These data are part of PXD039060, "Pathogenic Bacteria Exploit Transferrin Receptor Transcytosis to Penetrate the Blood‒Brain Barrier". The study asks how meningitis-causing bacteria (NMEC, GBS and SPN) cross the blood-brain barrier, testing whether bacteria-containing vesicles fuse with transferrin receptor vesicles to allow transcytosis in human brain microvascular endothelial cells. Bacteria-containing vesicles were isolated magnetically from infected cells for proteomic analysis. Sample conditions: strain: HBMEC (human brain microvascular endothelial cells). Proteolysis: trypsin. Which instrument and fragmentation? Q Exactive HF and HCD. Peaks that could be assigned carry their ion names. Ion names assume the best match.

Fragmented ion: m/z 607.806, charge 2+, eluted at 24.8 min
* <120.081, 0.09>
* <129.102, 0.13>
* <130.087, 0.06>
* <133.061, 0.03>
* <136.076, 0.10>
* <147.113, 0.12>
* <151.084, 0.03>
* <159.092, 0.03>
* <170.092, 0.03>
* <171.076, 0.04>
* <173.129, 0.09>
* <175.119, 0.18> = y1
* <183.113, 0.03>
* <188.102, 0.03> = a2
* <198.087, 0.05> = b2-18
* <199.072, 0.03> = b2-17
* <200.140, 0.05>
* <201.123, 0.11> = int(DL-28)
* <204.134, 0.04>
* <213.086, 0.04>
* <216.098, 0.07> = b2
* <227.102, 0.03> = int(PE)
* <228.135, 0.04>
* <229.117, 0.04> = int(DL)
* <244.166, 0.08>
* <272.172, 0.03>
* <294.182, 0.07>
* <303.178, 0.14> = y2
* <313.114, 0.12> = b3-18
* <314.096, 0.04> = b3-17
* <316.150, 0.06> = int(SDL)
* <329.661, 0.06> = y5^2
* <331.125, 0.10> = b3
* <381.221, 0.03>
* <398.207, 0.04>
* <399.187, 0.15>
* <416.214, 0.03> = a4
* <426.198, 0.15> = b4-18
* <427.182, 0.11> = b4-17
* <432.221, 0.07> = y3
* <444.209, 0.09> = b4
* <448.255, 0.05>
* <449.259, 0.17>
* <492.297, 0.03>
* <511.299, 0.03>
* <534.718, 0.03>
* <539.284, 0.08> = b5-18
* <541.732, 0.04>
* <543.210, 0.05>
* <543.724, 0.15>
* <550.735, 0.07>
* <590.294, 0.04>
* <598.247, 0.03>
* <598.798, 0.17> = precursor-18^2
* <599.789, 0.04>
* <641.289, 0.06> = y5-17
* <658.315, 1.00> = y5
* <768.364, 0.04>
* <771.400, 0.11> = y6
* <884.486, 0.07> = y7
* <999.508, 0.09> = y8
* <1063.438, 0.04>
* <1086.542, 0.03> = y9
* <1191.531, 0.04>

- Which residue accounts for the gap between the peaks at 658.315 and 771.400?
  Taking the difference yields 113.085, in agreement with leucine or isoleucine (L/I), residue mass 113.084.

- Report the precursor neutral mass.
  The neutral mass is 1213.597 Da, from (m/z − 1.00728) × 2.

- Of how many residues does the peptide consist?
  Number of residues: 10.

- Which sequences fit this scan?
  {"QSDLIPEEQR": "almost certain, 99%"}

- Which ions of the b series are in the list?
  b2, b3 and b4.

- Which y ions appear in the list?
  y1, y2, y3, y5, y6, y7, y8 and y9.

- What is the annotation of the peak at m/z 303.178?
  The identity of the m/z 303.178 peak is y2: the last 2 residues (QR), charge 1+.

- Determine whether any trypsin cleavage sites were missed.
  No.